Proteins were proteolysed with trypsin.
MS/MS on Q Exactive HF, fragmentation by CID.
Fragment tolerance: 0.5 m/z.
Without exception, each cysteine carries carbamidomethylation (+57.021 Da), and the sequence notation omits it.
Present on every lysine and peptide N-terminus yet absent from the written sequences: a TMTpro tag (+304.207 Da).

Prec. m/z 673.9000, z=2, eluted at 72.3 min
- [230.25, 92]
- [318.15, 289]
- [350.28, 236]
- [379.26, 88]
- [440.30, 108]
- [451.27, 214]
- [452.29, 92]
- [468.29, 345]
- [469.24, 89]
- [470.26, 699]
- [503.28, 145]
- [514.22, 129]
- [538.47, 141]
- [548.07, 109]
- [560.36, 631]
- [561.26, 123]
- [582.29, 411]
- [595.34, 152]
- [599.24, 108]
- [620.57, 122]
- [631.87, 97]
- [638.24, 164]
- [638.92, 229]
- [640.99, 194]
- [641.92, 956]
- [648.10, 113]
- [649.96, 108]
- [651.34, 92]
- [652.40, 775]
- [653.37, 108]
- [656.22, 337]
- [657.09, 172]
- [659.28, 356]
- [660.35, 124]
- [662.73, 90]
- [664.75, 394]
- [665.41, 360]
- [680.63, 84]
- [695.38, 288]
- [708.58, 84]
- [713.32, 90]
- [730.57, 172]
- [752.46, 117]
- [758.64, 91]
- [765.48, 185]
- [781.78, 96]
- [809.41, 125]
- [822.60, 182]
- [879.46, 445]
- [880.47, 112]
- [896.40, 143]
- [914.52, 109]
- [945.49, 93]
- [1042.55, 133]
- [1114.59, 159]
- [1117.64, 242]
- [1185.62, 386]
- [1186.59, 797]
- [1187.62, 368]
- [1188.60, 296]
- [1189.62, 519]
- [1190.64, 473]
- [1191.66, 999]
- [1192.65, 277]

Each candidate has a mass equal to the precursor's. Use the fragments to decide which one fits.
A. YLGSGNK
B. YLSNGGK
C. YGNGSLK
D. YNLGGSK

(D)

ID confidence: 99%
Peak assignments: 440.30: a1, 451.27: y1, 468.29: b1, 469.24: b1 iso1, 538.47: y2, 582.29: b2, 595.34: y3, 652.40: y4, 653.37: y4 iso1, 664.75: precursor-H2O++, 695.38: b3, 752.46: b4, 765.48: y5, 809.41: b5, 879.46: y6, 880.47: y6 iso1, 896.40: b6